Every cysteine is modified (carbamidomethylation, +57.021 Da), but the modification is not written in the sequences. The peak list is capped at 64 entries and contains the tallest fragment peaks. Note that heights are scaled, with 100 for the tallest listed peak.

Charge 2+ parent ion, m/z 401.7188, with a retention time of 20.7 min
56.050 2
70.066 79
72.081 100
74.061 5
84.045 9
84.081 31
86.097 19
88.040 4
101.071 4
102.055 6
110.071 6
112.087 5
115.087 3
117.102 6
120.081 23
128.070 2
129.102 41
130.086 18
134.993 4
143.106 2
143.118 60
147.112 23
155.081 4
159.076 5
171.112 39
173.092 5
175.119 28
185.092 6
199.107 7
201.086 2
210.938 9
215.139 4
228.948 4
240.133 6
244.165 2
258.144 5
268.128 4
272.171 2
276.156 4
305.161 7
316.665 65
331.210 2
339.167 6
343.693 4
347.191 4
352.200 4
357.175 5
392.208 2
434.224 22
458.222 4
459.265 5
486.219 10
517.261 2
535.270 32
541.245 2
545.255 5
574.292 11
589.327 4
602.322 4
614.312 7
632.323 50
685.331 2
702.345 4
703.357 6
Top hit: VAPTSAEK, probability 0.99
Calculated mass: 801.4232 Da
Protein's organism: Macaca mulatta
Neutral mass: 801.423 Da
Residues the ladder does not order: none
Ions assigned:
- imm(P), 70.066
- imm(V), 72.081
- imm(T), 74.061
- imm(E-18), 84.045
- imm(K-17), 84.081
- imm(E), 102.055
- y1-18, 129.102
- y1-17, 130.086
- a2, 143.118
- y1, 147.112
- SA internal, 159.076
- b2, 171.112
- AE-28 internal, 173.092
- PT internal, 199.107
- AE internal, 201.086
- y2-18, 258.144
- y2, 276.156
- y6(2+), 316.665
- y3, 347.191
- APTS internal, 357.175
- y4, 434.224
- PTSAE internal, 486.219
- y5-18, 517.261
- y5, 535.270
- y6-18, 614.312
- y6, 632.323
- y7, 703.357

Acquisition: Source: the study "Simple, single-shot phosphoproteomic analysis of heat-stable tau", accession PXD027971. The study covers Macaca mulatta and Rattus norvegicus. The protein sample was treated with trypsin for digestion. Note that the instrument was Q Exactive.